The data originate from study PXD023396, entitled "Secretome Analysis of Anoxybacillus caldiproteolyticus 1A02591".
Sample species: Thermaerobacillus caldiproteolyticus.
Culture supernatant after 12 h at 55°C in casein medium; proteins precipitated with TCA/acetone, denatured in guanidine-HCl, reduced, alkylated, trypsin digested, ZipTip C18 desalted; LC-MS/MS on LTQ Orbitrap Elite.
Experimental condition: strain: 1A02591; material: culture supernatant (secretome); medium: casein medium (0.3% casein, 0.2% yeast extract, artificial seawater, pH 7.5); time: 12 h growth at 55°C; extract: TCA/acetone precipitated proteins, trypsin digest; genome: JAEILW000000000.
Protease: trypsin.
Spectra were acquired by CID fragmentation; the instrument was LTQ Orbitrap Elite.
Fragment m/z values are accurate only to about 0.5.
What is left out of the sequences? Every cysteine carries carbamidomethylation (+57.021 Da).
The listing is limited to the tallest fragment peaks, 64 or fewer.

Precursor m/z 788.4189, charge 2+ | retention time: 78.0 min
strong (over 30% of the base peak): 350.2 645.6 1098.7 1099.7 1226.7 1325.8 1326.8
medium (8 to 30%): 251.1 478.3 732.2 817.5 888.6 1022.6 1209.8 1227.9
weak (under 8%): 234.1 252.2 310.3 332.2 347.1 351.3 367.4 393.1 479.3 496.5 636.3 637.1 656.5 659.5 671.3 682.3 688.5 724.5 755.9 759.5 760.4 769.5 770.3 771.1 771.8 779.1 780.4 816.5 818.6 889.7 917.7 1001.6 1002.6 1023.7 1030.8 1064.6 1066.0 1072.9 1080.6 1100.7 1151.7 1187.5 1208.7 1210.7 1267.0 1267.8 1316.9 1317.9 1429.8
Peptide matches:
  LHVQPIAGTYWYK, high
Mods: none; Chemical formula: C77H110N18O18; Calculated mass: 1574.8245 Da; Explained intensity: 74%; Cleavages seen: 11 of 12; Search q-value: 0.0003; Protein match: Oligopeptide transport system substrate-binding protein (HNR31_001697, A0A7W0BXU7); Order taken from the database: Y10-W11
Identified fragments: {"y2": 310.3, "y4": 659.5, "y5": 760.4, "y6": 817.5, "y7": 888.6, "y8": 1001.6, "y9": 1098.7, "y10": 1226.7, "y11": 1325.8, "y12++": 732.2, "b2": 251.1, "b3": 350.2, "b4": 478.3, "b6": 688.5, "b7": 759.5, "b8": 816.5, "b9": 917.7, "b12": 1429.8, "y10-H2O": 1208.7, "y10-NH3": 1209.8, "b3-H2O": 332.2, "b3 iso1": 351.3, "y6 iso1": 818.6, "y7 iso1": 889.7, "y9 iso1": 1099.7, "y10-NH3 iso1": 1210.7, "y10 iso1": 1227.9, "y11 iso1": 1326.8}